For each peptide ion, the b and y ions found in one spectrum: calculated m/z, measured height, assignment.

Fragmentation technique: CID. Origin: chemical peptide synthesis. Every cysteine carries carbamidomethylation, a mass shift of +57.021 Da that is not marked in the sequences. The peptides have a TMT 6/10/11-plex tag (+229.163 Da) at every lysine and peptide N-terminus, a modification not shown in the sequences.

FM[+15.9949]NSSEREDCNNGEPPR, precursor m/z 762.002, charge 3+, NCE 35
* 369.224   42 y3
* 671.301   42 b9^2
* 672.292   17 y11^2
* 943.405   33 y8
* 958.391   100 b14^2

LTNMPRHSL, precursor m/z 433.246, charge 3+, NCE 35
* 132.102   2 y1
* 219.134   13 y2
* 305.177   11 y5^2
* 343.254   3 b1
* 356.193   4 y3
* 370.697   3 y6^2
* 444.302   3 b2
* 471.773   20 b6^2
* 478.243   2 y8^2
* 512.294   2 y4
* 540.303   100 b7^2
* 558.345   48 b3
* 583.819   55 b8^2
* 609.347   44 y5
* 689.385   7 b4
* 740.387   1 y6
* 942.539   1 b6

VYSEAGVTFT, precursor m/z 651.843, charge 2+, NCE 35
* 267.134   9 y2
* 368.182   22 y3
* 524.271   3 y5
* 579.334   3 b3
* 595.309   12 y6
* 708.377   9 b4
* 779.414   6 b5
* 836.435   6 b6
* 935.504   100 b7
* 974.447   6 y9
* 1036.551   31 b8